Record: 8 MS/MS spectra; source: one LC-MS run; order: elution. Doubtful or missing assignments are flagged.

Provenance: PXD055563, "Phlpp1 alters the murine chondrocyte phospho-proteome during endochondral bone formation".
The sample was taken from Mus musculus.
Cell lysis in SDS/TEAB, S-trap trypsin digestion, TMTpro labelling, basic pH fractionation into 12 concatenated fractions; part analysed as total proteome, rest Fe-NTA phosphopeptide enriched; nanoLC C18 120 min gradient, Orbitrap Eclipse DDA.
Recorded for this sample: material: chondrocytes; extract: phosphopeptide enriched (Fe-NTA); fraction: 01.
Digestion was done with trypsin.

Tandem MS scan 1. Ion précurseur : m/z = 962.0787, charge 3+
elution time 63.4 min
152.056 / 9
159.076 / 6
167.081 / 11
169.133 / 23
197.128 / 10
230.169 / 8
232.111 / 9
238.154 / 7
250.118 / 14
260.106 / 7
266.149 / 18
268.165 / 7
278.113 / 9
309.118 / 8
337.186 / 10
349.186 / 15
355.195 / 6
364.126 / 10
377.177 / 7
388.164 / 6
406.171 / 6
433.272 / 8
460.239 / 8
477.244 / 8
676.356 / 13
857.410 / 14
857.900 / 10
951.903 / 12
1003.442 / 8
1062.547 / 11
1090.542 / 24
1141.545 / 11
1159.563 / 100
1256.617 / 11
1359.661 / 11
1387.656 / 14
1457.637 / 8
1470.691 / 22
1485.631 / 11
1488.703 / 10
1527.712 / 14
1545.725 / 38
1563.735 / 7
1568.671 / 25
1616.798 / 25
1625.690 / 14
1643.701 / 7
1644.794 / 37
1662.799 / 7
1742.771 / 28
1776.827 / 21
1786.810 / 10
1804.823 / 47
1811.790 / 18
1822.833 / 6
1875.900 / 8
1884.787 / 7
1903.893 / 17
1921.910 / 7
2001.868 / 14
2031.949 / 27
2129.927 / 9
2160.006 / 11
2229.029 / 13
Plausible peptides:
1. [TMTpro]-QGADREES[Phospho]PMTGVC[Carbamidomethyl]VQQS[Phospho]PVASS [probable]
Share of listed intensity explained: 64%
Protein match: Dual specificity tyrosine-phosphorylation-regulated kinase 1A (Dyrk1a, Q61214)
Protein's organism: Mus musculus
Ions assigned: 460.239 [y5], 433.272 [b1 +[TMTpro]-Q], 676.356 [b4 +GAD], 1090.542 [b7 +REE], 1485.631 [b10 +S[Phospho]PM], 1643.701 [b12 +TG], 1742.771 [b13 +V], 951.903 [b14^2+ +C[Carbamidomethyl]], 2001.868 [b15 +V], 2129.927 [b16 +Q], 1159.563 [b8-H3PO4], 1256.617 [b9-H3PO4], 1387.656 [b10-H3PO4], 1488.703 [b11-H3PO4], 1568.671 [b11-H2O], 1545.725 [b12-H3PO4], 1625.690 [b12-H2O], 1644.794 [b13-H3PO4], 1804.823 [b14-H3PO4], 1884.787 [b14-H2O], 1903.893 [b15-H3PO4], 2031.949 [b16-H3PO4], 2160.006 [b17-H3PO4], 1062.547 [a7], 1457.637 [a10], 159.076 [internal-TG], 169.133 [internal-PV-CO], 197.128 [internal-PV], 232.111 [internal-VC[Carbamidomethyl]-CO], 260.106 [internal-VC[Carbamidomethyl]], 268.165 [internal-PVA], 355.195 [internal-PVAS], 364.126 [internal-S[Phospho]PV], 388.164 [internal-C[Carbamidomethyl]VQ]

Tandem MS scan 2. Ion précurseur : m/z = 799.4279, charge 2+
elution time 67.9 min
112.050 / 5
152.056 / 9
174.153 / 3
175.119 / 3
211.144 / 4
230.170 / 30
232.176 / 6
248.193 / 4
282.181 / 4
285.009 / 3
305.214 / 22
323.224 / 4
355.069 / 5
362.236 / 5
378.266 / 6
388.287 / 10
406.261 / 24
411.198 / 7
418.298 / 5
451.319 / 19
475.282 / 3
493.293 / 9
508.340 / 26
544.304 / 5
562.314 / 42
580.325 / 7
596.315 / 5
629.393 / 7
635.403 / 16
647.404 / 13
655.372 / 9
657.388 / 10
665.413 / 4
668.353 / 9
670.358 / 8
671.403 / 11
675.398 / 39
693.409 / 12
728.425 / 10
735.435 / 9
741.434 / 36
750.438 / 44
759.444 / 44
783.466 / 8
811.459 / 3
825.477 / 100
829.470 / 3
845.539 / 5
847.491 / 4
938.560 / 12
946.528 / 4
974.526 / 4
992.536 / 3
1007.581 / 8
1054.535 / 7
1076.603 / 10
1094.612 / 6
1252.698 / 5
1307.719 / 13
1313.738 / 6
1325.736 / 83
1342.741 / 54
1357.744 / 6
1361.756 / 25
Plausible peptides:
1. [TMTpro]-TSS[Phospho]LPGYGK[TMTpro] [confident]
Share of listed intensity explained: 42%
Protein match: Actin-binding LIM protein 1 (Ablim1, Q8K4G5)
Protein's organism: Mus musculus
Ions assigned: 451.319 [y1 +K[TMTpro]], 508.340 [y2 +G], 671.403 [y3 +Y], 728.425 [y4 +G], 825.477 [y5 +P], 938.560 [y6 +L], 406.261 [b1 +[TMTpro]-T], 493.293 [b2 +S], 1007.581 [y7-H3PO4], 1094.612 [y8-H3PO4], 475.282 [b2-H2O], 562.314 [b3-H3PO4], 675.398 [b4-H3PO4], 829.470 [b6-H3PO4], 992.536 [b7-H3PO4], 378.266 [a1], 750.438 [prec-H3PO4^2+], 305.214 [tag ion]

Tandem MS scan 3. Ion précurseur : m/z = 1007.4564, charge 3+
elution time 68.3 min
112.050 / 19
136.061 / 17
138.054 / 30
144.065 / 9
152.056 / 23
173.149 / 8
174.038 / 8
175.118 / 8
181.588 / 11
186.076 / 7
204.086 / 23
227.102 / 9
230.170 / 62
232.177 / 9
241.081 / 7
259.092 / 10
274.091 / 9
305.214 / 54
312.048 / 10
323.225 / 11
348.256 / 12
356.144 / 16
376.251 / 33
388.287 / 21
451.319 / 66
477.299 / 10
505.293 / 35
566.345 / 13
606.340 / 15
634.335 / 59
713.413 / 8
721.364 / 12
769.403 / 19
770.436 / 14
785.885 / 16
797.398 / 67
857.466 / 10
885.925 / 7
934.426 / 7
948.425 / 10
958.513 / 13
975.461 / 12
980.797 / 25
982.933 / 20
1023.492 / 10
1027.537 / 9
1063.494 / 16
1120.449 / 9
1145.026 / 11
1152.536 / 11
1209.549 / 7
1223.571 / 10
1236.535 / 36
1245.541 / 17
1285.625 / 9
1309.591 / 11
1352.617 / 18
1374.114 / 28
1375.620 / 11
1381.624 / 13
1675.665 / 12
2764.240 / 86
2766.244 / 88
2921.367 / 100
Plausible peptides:
1. [TMTpro]-AEEYPEEAEEREES[Phospho]TSGFDK[TMTpro] [confident]
Share of listed intensity explained: 49%
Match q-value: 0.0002
Protein match: Thyroid hormone receptor-associated protein 3 (Thrap3, Q569Z6)
Protein's organism: Mus musculus
Ions assigned: 451.319 [y1 +K[TMTpro]], 566.345 [y2 +D], 713.413 [y3 +F], 770.436 [y4 +G], 857.466 [y5 +S], 958.513 [y6 +T], 376.251 [b1 +[TMTpro]-A], 505.293 [b2 +E], 634.335 [b3 +E], 797.398 [b4 +Y], 1023.492 [b6 +PE], 1152.536 [b7 +E], 1223.571 [b8 +A], 1352.617 [b9 +E], 948.425 [b13^2+], 1027.537 [y7-H3PO4], 1236.535 [y8-H2O], 1285.625 [y9-H3PO4], 721.364 [y10-H3PO4^2+], 785.885 [y11-H3PO4^2+], 885.925 [y13-H3PO4^2+], 1063.494 [y16-H3PO4^2+], 1145.026 [y17-H3PO4^2+], 1209.549 [y18-H3PO4^2+], 982.933 [b14-H3PO4^2+], 348.256 [a1], 477.299 [a2], 606.340 [a3], 769.403 [a4], 227.102 [internal-PE], 241.081 [internal-EE-H2O], 259.092 [internal-EE], 356.144 [internal-PEE], 305.214 [tag ion]

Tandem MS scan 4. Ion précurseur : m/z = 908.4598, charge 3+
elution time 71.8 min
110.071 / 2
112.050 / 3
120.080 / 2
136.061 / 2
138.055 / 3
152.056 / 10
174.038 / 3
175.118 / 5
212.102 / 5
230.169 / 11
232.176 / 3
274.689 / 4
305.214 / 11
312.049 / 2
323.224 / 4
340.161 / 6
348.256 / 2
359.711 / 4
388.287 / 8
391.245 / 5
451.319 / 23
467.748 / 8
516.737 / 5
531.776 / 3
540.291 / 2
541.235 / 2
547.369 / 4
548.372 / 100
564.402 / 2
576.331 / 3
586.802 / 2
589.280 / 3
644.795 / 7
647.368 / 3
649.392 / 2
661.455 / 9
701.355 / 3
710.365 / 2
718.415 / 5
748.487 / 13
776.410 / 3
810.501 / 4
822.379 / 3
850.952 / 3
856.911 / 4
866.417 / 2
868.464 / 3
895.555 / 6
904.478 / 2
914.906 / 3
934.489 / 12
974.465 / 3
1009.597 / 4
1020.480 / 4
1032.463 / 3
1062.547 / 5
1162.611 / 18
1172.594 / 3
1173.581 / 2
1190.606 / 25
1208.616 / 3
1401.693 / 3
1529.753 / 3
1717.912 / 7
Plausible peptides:
1. [TMTpro]-RTSS[Phospho]TDQQPNQSNFSLPK[TMTpro] [probable]
Share of listed intensity explained: 65%
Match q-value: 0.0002
Protein match: Rab11 family-interacting protein 1 (Rab11fip1, Q9D620)
Protein's organism: Mus musculus
Ions assigned: 451.319 [y1 +K[TMTpro]], 548.372 [y2 +P], 274.689 [y2^2+], 661.455 [y3 +L], 748.487 [y4 +S], 895.555 [y5 +F], 1009.597 [y6 +N], 649.392 [b3 +[TMTpro]-RTS], 1032.463 [b6 +S[Phospho]TD], 516.737 [b6^2+], 644.795 [b8^2+ +QQ], 914.906 [b13^2+], 718.415 [b4-H3PO4], 359.711 [b4-H3PO4^2+], 934.489 [b6-H3PO4], 467.748 [b6-H3PO4^2+], 1062.547 [b7-H3PO4], 531.776 [b7-H3PO4^2+], 1190.606 [b8-H3PO4], 1401.693 [b10-H3PO4], 701.355 [b10-H3PO4^2+], 1529.753 [b11-H3PO4], 212.102 [internal-PN], 340.161 [internal-QPN], 541.235 [internal-PNQSN], 120.080 [immonium F], 305.214 [tag ion]

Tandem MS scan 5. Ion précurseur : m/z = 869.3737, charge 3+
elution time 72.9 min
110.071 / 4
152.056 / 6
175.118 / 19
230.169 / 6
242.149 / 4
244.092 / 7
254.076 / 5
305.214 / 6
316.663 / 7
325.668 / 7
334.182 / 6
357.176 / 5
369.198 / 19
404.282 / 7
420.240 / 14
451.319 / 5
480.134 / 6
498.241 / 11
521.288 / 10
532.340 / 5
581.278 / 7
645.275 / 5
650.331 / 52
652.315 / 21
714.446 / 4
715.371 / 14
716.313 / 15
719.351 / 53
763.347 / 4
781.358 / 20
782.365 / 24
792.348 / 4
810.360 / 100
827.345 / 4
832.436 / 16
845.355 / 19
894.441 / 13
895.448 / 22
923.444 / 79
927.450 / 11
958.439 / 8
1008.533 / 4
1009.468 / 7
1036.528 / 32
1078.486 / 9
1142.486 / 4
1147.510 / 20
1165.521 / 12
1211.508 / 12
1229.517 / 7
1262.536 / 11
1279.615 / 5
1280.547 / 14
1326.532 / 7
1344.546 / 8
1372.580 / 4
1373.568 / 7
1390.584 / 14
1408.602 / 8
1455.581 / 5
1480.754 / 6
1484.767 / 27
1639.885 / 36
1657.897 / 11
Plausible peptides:
1. [TMTpro]-DTEC[Carbamidomethyl]LLQDSS[Phospho]DIEAM[Oxidation]EGHR [likely]
2. [TMTpro]-DTEC[Carbamidomethyl]LLQDS[Phospho]SDIEAM[Oxidation]EGHR [unlikely]
Protein match: DNA excision repair protein ERCC-5 (Ercc5, P35689)
Protein's organism: Mus musculus
Ions assigned, assuming the first: 175.118 [y1 +R], 369.198 [y3 +GH], 498.241 [y4 +E], 645.275 [y5 +M[Oxidation]], 716.313 [y6 +A], 845.355 [y7 +E], 958.439 [y8 +I], 420.240 [b1 +[TMTpro]-D], 521.288 [b2 +T], 650.331 [b3 +E], 810.360 [b4 +C[Carbamidomethyl]], 923.444 [b5 +L], 1036.528 [b6 +L], 1279.615 [b8 +QD], 581.278 [y5-CH4SO], 652.315 [y6-CH4SO], 781.358 [y7-CH4SO], 827.345 [y7-H2O], 894.441 [y8-CH4SO], 1009.468 [y9-CH4SO], 1142.486 [y10-H3PO4], 1229.517 [y11-H3PO4], 1344.546 [y12-H3PO4], 792.348 [b4-H2O], 782.365 [a4], 895.448 [a5], 1008.533 [a6], 242.149 [internal-LQ], 244.092 [internal-QD], 357.176 [internal-LQD], 110.071 [immonium H], 305.214 [tag ion]

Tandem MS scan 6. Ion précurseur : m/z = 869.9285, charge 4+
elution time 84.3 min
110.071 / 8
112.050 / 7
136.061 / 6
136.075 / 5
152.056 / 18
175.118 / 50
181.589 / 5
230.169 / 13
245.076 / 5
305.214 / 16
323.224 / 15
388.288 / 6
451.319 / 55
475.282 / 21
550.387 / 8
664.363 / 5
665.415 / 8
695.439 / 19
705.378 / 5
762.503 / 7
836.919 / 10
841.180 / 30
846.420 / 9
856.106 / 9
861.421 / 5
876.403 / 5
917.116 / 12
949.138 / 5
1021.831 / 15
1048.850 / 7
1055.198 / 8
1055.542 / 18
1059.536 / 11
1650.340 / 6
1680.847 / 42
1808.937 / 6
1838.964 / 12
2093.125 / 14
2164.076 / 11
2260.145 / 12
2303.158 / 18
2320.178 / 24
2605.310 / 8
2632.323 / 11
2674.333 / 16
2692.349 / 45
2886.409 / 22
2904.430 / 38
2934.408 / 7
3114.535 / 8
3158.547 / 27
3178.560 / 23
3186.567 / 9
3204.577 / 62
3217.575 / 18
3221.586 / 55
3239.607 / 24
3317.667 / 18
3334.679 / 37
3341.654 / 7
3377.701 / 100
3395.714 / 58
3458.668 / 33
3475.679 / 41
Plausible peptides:
1. [TMTpro]-TS[Phospho]PDSERPPASEPVWERPWSVEEIRR [possible]
2. [TMTpro]-TSPDS[Phospho]ERPPASEPVWERPWSVEEIRR [unlikely]
3. [TMTpro]-T[Phospho]SPDSERPPASEPVWERPWSVEEIRR [unlikely]
Protein match: WASH complex subunit 2 (Washc2, Q6PGL7)
Protein's organism: Mus musculus
Ions assigned, assuming the first: 175.118 [y1 +R], 664.363 [y10^2+], 1838.964 [y14], 2320.178 [y19], 2605.310 [y21 +ER], 2692.349 [y22 +S], 2904.430 [y24 +PD], 2303.158 [y19-NH3], 2674.333 [y22-H2O], 2886.409 [y24-H2O], 475.282 [b2-H3PO4], 1059.536 [b7-H3PO4], 3204.577 [b25-H3PO4], 305.214 [tag ion]

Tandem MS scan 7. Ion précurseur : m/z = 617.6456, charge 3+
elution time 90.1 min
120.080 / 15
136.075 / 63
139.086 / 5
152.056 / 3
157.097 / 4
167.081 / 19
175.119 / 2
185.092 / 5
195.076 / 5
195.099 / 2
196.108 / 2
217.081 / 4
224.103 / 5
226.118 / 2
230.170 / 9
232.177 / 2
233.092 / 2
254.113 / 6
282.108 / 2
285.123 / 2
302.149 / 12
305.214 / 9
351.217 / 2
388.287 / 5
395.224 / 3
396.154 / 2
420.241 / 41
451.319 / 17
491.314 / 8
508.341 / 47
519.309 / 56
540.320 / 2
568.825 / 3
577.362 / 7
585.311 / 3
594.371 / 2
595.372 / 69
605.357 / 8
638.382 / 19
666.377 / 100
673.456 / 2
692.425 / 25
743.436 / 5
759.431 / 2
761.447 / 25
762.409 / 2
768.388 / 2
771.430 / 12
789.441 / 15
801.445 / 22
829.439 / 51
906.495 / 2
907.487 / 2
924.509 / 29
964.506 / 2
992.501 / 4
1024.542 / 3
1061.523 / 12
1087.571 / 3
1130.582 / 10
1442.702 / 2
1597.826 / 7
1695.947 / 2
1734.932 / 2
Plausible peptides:
1. [TMTpro]-DVFYYS[Phospho]PSGK[TMTpro] [confident]
Share of listed intensity explained: 80%
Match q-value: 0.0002
Protein match: Methyl-CpG-binding domain protein 3 (Mbd3, Q9Z2D8)
Protein's organism: Mus musculus
Ions assigned: 451.319 [y1 +K[TMTpro]], 508.341 [y2 +G], 595.372 [y3 +S], 692.425 [y4 +P], 420.241 [b1 +[TMTpro]-D], 519.309 [b2 +V], 666.377 [b3 +F], 829.439 [b4 +Y], 992.501 [b5 +Y], 577.362 [y3-H2O], 761.447 [y5-H3PO4], 924.509 [y6-H3PO4], 1087.571 [y7-H3PO4], 1061.523 [b6-H3PO4], 491.314 [a2], 638.382 [a3], 801.445 [a4], 964.506 [a5], 157.097 [internal-PS-CO], 167.081 [internal-PS-H2O], 185.092 [internal-PS], 120.080 [immonium F], 136.075 [immonium Y], 305.214 [tag ion]

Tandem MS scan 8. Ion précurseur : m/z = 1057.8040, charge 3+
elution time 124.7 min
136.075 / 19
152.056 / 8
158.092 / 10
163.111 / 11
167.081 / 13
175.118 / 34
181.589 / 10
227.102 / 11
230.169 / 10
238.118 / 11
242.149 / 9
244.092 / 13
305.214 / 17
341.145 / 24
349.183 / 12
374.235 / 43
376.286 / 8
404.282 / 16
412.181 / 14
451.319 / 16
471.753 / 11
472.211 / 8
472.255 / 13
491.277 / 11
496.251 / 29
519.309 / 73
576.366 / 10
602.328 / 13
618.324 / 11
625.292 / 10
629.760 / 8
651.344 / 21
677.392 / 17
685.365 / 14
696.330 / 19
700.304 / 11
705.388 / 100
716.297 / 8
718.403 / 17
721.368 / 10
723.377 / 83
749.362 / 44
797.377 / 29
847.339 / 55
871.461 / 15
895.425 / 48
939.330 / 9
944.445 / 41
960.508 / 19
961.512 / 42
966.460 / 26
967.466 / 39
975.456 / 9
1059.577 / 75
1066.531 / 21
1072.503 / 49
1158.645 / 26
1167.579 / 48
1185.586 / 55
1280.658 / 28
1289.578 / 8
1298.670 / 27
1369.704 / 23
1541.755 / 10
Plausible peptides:
1. [TMTpro]-S[Phospho]PMM[Oxidation]PENAENEGDALLQFTAEFSSR [probable]
2. [TMTpro]-S[Phospho]PM[Oxidation]MPENAENEGDALLQFTAEFSSR [unlikely]
Share of listed intensity explained: 41%
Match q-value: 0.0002
Protein match: FAS-associated factor 1 (Faf1, P54731)
Protein's organism: Mus musculus
Ions assigned, assuming the first: 175.118 [y1 +R], 349.183 [y3 +SS], 496.251 [y4 +F], 625.292 [y5 +E], 696.330 [y6 +A], 797.377 [y7 +T], 944.445 [y8 +F], 1072.503 [y9 +Q], 1185.586 [y10 +L], 1298.670 [y11 +L], 1369.704 [y12 +A], 1541.755 [y14 +GD], 472.211 [b1 +[TMTpro]-S[Phospho]], 700.304 [b3 +PM], 847.339 [b4 +M[Oxidation]], 158.092 [y1-NH3], 1167.579 [y10-H2O], 1280.658 [y11-H2O], 602.328 [b3-H3PO4], 749.362 [b4-H3PO4], 975.456 [b6-H3PO4], 1289.578 [b9-H3PO4], 244.092 [internal-GDA], 341.145 [internal-PEN], 412.181 [internal-PENA], 305.214 [tag ion]